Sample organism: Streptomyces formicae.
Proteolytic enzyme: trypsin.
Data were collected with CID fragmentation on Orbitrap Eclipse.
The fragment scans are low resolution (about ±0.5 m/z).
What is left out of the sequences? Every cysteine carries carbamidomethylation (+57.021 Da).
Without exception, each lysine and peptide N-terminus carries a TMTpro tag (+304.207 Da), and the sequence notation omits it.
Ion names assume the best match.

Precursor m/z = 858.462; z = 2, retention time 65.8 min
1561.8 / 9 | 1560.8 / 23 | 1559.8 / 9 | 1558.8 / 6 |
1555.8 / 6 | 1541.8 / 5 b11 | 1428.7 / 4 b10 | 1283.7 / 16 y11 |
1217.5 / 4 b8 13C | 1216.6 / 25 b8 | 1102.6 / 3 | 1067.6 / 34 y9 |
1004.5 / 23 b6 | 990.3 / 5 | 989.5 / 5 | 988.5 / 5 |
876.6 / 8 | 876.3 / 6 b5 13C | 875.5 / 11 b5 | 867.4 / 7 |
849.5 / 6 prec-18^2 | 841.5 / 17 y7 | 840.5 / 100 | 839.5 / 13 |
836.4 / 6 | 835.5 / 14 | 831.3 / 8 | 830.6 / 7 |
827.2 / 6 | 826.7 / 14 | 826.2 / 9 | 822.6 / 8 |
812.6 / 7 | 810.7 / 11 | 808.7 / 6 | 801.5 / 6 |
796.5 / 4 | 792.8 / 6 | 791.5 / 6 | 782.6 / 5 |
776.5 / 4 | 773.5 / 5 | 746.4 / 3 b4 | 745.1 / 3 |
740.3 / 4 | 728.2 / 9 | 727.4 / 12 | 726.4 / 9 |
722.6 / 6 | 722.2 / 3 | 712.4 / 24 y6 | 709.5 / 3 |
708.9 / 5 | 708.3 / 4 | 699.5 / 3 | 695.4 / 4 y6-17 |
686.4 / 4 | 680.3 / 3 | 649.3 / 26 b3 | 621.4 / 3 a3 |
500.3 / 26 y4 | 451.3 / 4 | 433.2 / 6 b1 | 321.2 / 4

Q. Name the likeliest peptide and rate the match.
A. {"QSEPEEPDLVLR": "99%"}

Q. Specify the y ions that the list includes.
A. y4, y6, y7, y9 and y11.